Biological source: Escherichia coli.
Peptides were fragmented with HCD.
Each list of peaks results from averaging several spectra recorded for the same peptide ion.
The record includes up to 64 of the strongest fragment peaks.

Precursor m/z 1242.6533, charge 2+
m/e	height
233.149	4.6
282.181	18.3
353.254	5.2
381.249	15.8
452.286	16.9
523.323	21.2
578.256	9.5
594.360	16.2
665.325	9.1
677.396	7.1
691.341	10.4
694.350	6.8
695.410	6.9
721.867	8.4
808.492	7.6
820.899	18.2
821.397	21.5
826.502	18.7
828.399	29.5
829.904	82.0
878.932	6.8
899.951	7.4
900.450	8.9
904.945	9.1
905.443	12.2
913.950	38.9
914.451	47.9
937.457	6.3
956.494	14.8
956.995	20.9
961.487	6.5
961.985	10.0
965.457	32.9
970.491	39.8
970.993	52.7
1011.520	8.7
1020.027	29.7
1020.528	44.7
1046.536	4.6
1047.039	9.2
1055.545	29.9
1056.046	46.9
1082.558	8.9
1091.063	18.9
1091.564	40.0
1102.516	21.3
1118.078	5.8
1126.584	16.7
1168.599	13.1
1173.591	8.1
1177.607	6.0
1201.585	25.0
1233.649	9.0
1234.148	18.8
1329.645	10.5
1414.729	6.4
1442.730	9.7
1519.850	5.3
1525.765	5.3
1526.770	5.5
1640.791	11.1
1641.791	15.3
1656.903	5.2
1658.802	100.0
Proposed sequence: ERYELHHHVQITDPAIVAAATL (firm)
Theoretical neutral mass: 2483.2921 Da; Backbone bonds with an ion: 15 of 21; Order not fixed by the main ion series: E1-E4, T12-D13, P14-A15, T21-L22
Peak annotations: y2 at 233.15, internal-PAI at 282.18, internal-PAIV at 381.25, internal-PAIVA at 452.29, internal-PAIVAA at 523.32, b4 at 578.26, b5 at 691.34, b11 2+ at 721.87, y9-H2O at 808.49, b13-H2O 2+ at 820.90, b13-NH3 2+ at 821.40, y9 at 826.50, b6 at 828.40, b13 2+ at 829.90, b15-H2O 2+ at 904.95, b15-NH3 2+ at 905.44, b15 2+ at 913.95, b15 2+ isotope at 914.45, a7 at 937.46, b16-H2O 2+ at 961.49, b16-NH3 2+ at 961.99, b7 at 965.46, b16 2+ at 970.49, b16 2+ isotope at 970.99, b17-NH3 2+ at 1011.52, b17 2+ at 1020.03, b17 2+ isotope at 1020.53, b18-H2O 2+ at 1046.54, b18-NH3 2+ at 1047.04, b18 2+ at 1055.55, b18 2+ isotope at 1056.05, b19-NH3 2+ at 1082.56, b19 2+ at 1091.06, y20-NH3 2+ at 1091.56, b8 at 1102.52, b20-NH3 2+ at 1118.08, b20 2+ at 1126.58, b21-NH3 2+ at 1168.60, a9 at 1173.59, b9 at 1201.59, prec-H2O 2+ at 1233.65, prec-NH3 2+ at 1234.15, b10 at 1329.65, a11 at 1414.73, b11 at 1442.73, y15 at 1519.85, b12-H2O at 1525.77, b12-H2O isotope at 1526.77, b13-H2O at 1640.79, b13-H2O isotope at 1641.79, y16 at 1656.90, b13 at 1658.80